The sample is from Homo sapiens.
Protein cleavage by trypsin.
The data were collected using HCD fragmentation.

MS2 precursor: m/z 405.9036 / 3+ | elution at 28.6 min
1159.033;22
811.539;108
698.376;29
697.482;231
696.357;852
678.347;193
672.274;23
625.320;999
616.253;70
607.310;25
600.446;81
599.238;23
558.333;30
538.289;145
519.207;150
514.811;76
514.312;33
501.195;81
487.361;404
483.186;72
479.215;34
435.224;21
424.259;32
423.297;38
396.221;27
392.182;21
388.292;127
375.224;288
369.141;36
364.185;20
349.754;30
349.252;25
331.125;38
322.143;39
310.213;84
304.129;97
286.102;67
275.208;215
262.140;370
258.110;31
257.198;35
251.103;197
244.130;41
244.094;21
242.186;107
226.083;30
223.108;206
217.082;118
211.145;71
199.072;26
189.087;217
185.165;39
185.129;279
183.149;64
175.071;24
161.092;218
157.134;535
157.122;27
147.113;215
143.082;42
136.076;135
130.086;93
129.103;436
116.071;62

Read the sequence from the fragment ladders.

The precursor appears at m/z 405.9036 with charge 3+; its neutral mass is 1214.689 Da.

The y ladder begins at 19.018 (water plus a proton) and is read from the C-terminus:
y1 147.113: +128.095 = K
y2 275.208: +128.095 = K
y3 388.292: +113.084 = L/I
y4 487.361: +99.069 = V
y5 600.446: +113.085 = L/I
y7 811.539: +211.093 = a gap that may be N + P (this step gives no order)
Interval from the last y ion to the full peptide (MH+): 404.16 = an unresolved gap

b series, N-terminal residue first, counted from a proton (1.007):
b2 189.087: +188.080 = a gap that may be G + M, or S + T (this step gives no order)
b? 519.207: +330.120 = an unresolved gap
b? 616.253: +97.046 = P

The complement of y 811.539 lies 216.08 from b 189.087: a gap that may be D + T, or E + S (this step gives no order)
The complement of y 811.539 lies 114.04 from b 519.207: N

These singly charged ions give only part of the sequence: (188.080 Da)(216.08 Da)NPLVLKK. L = Leu or Ile.

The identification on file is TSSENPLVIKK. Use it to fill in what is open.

Gap 188.080 -> TS (188.080)
Gap 216.08 -> SE (216.075)
The peptide's calculated mass is 1214.687 Da.

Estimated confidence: 0.99
Peak annotations:
y1-18: 129.10
y1-17: 130.09
y1: 147.11
a2: 161.09
b2: 189.09
y2-18: 257.20
b3-18: 258.11
y2: 275.21
int PLV: 310.21
int SEN: 331.13
y6(2+): 349.25
y3: 388.29
int PLVI: 423.30
int NPLV: 424.26
y4: 487.36
b5-18: 501.20
y9(2+): 514.31
b5: 519.21
b6-17: 599.24
y5: 600.45
b6: 616.25
y7: 811.54